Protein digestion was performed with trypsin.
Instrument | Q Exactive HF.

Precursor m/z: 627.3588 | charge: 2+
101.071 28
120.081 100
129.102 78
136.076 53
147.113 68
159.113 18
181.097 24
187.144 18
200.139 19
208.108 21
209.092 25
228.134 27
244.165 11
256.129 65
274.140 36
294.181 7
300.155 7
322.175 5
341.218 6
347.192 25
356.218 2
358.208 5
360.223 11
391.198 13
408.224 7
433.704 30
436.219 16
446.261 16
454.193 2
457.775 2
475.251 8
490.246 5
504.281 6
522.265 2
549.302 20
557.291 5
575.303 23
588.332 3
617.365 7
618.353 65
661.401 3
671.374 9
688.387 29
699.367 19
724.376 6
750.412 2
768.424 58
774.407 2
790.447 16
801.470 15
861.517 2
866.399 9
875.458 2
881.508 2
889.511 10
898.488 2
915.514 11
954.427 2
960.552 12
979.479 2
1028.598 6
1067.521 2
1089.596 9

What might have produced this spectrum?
{"QPLNLLEVAEK": "99%"}

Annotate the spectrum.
[(129.102, "y1-H2O"), (147.113, "y1"), (618.353, "parent-H2O^2+"), (688.387, "y6"), (101.071, "a1"), (347.192, "y3"), (209.092, "b2-NH3"), (575.303, "y5"), (208.108, "b2-H2O"), (549.302, "b5-NH3"), (436.219, "b4-NH3"), (446.261, "y4"), (790.447, "b7-H2O"), (801.470, "y7"), (960.552, "b9-H2O"), (915.514, "y8"), (889.511, "b8-H2O"), (1089.596, "b10-H2O"), (300.155, "EVA internal"), (1028.598, "y9"), (341.218, "LNL internal"), (557.291, "y5-H2O"), (322.175, "b3-NH3"), (661.401, "b6-H2O"), (356.218, "LLE internal"), (898.488, "y8-NH3")]

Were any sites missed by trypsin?
None.

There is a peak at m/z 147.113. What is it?
m/z: 147.113 | Ion: y1 | Description: the last residue (K), charge 1+

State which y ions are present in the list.
y1, y3, y4, y5, y6, y7, y8 and y9.

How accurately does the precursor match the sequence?
The deviation from the calculated m/z of 627.3586 is +0.3 ppm.